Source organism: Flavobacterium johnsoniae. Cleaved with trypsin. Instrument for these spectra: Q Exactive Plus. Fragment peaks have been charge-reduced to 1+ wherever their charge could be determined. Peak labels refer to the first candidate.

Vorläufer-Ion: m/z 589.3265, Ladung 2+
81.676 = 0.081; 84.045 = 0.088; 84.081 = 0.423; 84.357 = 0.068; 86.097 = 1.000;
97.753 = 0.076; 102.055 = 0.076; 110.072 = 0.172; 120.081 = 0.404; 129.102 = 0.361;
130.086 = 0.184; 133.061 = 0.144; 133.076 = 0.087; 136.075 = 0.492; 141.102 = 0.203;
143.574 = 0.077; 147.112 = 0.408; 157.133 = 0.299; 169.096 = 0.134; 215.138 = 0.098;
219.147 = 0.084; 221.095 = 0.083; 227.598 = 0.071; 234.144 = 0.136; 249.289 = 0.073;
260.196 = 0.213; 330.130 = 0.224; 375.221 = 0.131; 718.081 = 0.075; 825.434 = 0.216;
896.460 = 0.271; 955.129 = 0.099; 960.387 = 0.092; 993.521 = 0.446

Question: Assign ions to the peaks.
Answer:
ion	m/z
y1+ +K	147.112
y2+ +S	234.144
y7+	825.434
y9+ +PA	993.521
y1-H2O+	129.102
y1-NH3+	130.086
a2+	157.133
PA-CO internal	141.102
PA internal	169.096
imm K-NH3	84.081
imm L/I	86.097
imm Y	136.075

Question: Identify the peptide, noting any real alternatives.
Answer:
1. AIPATYLVDSK | 99%

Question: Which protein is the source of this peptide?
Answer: Alkyl hydroperoxide reductase/ Thiol specific antioxidant/ Mal allergen (Fjoh_2010, A5FIC7), residues 366 to 376.

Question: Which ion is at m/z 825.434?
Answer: m/z 825.434 is y7+: the last 7 residues (TYLVDSK), charge 1+.

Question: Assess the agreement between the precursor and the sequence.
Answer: With a calculated m/z of 589.3268, the error comes to -0.5 ppm.

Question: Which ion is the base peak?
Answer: The peak at m/z 86.097 is assigned to imm L/I, which represents the immonium ion of leucine or isoleucine.